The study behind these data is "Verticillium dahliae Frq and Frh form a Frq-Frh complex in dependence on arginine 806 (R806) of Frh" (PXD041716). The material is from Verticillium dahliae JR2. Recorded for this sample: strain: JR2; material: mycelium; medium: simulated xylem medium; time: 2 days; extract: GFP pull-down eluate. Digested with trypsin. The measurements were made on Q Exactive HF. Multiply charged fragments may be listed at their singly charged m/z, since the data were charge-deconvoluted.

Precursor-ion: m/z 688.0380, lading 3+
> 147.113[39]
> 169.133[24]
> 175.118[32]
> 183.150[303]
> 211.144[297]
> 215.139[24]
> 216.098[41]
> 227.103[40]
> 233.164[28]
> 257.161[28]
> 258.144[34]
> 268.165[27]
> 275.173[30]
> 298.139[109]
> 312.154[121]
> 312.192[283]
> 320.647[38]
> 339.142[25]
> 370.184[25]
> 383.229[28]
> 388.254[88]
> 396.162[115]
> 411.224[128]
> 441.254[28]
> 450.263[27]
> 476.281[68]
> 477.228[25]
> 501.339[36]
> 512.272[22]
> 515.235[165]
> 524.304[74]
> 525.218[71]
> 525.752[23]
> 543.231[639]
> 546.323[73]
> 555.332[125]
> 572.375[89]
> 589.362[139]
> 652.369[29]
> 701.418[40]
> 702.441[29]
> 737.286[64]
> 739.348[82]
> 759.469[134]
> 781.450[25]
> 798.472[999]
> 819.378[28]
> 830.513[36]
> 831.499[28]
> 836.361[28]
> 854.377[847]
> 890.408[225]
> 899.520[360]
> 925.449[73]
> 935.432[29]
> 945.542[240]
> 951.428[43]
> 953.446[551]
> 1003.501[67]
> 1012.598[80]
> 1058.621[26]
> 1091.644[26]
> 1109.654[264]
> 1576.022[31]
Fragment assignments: 147.113 y1, 275.173 y2, 388.254 y3, 501.339 y4, 572.375 y5, 701.418 y6, 798.472 y7, 899.520 y8, 450.263 y8++, 1012.598 y9, 1109.654 y10, 555.332 y10++, 339.142 b4, 396.162 b5, 543.231 b6, 320.647 b7++, 739.348 b8, 370.184 b8++, 854.377 b9, 953.446 b10, 477.228 b10++, 525.752 b11++, 257.161 y2-H2O, 258.144 y2-NH3, 781.450 y7-NH3, 441.254 y8-H2O++, 1091.644 y10-H2O, 546.323 y10-H2O++, 525.218 b6-H2O, 836.361 b9-H2O, 935.432 b10-H2O, 515.235 a6, 925.449 a10, 183.150 int PL-CO, 211.144 int PL, 215.139 int LT, 227.103 int PE, 298.139 int PEA, 312.154 int PVD, 312.192 int PLT, 411.224 int PVDV, 524.304 int PEALL, 652.369 int PEALLQ
Suggested sequence: SGGHGFPVDVPLTPEALLQK
Confidence: 99%
PTMs: none
Share of listed intensity explained: 83%
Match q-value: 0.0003
Protein: Peroxisomal hydratase-dehydrogenase-epimerase (BJF96_g2464, A0A2J8FHK8)
Protein positions: 547-566